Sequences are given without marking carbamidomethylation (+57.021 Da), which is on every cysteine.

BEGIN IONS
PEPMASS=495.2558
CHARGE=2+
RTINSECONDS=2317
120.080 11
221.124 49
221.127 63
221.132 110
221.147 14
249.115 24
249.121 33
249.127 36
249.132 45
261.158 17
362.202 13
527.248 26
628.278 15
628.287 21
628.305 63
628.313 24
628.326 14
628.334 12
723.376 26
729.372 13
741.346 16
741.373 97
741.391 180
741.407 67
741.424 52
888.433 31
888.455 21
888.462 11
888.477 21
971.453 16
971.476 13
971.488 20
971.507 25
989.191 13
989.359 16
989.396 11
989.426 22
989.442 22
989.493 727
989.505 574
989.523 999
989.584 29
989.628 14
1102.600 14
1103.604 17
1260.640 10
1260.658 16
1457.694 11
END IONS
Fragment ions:
261.158  y2
527.248  y4
628.305  y5
741.391  y6
888.455  y7
249.121  b2
362.202  b3
723.376  y6-H2O
221.127  a2
989.505  p
120.080  imm(F)
Matches:
  TFLTHENK | more likely than not

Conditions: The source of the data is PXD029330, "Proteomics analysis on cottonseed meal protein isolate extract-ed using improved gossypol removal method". Taxonomy: Gossypium hirsutum. Experimental condition: material: cottonseed meal protein isolate; treatment: gossypol removal (phosphoric acid in ethanol). Peptides were generated by digestion with trypsin. Spectra were acquired on TripleTOF 6600.